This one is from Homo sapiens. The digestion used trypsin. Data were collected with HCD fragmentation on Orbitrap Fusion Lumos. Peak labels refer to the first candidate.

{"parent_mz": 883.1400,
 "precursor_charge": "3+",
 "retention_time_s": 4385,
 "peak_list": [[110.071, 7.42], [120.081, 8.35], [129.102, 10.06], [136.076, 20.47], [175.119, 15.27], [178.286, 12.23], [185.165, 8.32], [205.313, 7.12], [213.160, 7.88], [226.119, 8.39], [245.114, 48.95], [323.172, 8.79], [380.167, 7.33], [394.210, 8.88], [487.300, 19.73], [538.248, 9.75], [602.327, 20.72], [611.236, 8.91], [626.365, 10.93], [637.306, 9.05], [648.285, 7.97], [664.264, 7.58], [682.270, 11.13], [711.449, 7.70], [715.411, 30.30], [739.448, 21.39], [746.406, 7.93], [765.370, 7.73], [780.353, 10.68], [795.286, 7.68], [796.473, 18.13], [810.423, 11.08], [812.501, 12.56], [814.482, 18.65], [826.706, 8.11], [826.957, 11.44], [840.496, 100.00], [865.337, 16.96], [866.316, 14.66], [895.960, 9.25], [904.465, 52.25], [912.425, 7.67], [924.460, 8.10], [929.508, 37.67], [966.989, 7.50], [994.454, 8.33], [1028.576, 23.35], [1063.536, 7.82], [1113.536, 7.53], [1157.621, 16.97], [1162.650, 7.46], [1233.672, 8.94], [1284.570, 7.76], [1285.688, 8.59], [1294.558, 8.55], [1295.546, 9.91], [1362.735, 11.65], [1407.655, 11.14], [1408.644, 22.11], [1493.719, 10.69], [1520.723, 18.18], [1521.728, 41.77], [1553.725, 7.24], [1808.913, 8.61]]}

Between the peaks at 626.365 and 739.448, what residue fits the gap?
The separation is 113.083, consistent with leucine or isoleucine (L/I) at residue mass 113.084.

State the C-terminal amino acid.
That is arginine (R).

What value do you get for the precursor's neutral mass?
2646.398 Da, obtained as 3 × (m/z − 1.00728).

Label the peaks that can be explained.
y1 175.119, internal VL-CO 185.165, internal VL 213.160, internal PQ 226.119, internal PPQ 323.172, internal PPQA 394.210, y4 487.300, y5 602.327, b6 626.365, a7 711.449, y6 715.411, b7 739.448, y7-H2O 796.473, b15(2+) 810.423, a8 812.501, y7 814.482, b8 840.496, y16-NH3(2+) 895.960, y16(2+) 904.465, y8 929.508, y9 1028.576, y10 1157.621, y11 1285.688, b13 1362.735

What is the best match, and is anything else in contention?
RTPSLALTPPQAEQEVDVLDVNVR, 99%